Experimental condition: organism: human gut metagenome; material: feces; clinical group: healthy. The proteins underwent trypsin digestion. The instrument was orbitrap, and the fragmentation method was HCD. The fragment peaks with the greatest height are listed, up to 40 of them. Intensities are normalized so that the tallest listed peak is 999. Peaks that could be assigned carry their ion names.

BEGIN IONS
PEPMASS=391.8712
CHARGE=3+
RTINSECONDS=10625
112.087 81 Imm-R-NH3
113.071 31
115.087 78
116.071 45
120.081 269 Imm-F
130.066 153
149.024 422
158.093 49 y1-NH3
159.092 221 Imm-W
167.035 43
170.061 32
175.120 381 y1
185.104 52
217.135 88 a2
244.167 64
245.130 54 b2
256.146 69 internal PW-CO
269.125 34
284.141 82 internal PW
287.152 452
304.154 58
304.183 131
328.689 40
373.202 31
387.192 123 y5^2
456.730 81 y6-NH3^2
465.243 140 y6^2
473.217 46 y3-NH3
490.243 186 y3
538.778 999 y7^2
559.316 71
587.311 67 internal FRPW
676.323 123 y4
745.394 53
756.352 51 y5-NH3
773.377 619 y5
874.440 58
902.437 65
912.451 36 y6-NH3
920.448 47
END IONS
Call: PFRPWWER
Posterior probability: 0.99
PTMs: none | Molecular formula: C58H76N16O11 | Monoisotopic mass: 1172.5879 Da | Explained intensity: 66% | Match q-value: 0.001 | Specificity: one end was not made by the enzyme